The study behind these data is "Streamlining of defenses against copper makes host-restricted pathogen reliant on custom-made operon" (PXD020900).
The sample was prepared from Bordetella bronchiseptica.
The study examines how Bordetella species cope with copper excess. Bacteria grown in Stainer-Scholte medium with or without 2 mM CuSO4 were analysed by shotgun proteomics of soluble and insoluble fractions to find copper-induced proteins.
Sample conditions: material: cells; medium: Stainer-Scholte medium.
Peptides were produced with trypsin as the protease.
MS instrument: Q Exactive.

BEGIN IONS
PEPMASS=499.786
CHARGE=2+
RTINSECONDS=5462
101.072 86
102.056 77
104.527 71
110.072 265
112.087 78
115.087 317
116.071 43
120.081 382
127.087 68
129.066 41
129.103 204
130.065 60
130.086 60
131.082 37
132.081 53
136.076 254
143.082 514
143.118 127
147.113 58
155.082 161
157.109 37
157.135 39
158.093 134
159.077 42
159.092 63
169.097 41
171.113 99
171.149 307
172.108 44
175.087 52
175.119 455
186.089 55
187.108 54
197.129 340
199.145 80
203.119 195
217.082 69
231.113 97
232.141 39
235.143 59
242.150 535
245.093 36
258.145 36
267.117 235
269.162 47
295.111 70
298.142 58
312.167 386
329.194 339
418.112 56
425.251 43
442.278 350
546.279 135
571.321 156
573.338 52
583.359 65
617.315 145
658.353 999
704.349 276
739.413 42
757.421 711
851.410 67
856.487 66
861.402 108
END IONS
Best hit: AAVVSELPGR (secure)
Mods: none
Formula: C43H75N13O14
Calculated mass: 997.5556 Da
Explained intensity: 61%
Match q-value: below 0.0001
From protein: Multidrug efflux periplasmic linker protein BpeA (bpeA, A0ABR4R9J4)
Organism: Bordetella bronchiseptica
Measured neutral mass: 997.557 Da
Matched peaks: 658.35: y6; 757.42: y7; 242.15: b3; 143.08: b2; 175.12: y1; 312.17: y3-NH3; 442.28: y4; 329.19: y3; 115.09: a2; 171.15: internal VV-CO; 155.08: internal PG; 571.32: y5; 158.09: y1-NH3; 143.12: internal AV-CO; 171.11: internal AV; 199.15: internal VV; 112.09: R-NH3 immonium; 102.06: E immonium; 217.08: internal SE; 127.09: internal PG-CO; 856.49: y8; 187.11: internal VS; 425.25: y4-NH3; 739.41: y7-H2O; 169.10: internal VS-H2O; 232.14: y2; 157.11: y1-H2O